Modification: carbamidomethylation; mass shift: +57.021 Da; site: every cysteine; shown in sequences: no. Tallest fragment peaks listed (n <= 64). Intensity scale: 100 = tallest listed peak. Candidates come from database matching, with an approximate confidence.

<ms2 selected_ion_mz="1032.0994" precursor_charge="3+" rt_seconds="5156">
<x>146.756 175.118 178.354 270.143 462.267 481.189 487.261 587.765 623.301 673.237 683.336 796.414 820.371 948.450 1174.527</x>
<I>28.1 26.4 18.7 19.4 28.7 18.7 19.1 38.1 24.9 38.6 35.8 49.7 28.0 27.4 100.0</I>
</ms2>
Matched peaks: 175.118 y1; 462.267 y4; 820.371 y7; 948.450 y8; 1174.527 y10; 587.765 y10 2+; 623.301 y11 2+; 673.237 b6
Leading candidate: PDESEDIVVDDDEDEFAPEQDQDSSIR
Probability: 0.90
Modified residues: none
Calculated monoisotopic mass: 3093.2694 Da
Error: +2.2 ppm
Observed mass: 3093.276 Da
Peptide ends: one end was not made by the enzyme
Order not shown by the fragments: P1-D6, I7-F16, P18-E19, D21-D23, S24-I26

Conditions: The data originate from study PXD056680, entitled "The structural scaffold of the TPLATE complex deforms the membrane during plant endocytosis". Sample source (organism): Arabidopsis thaliana. The peptides result from digestion with trypsin.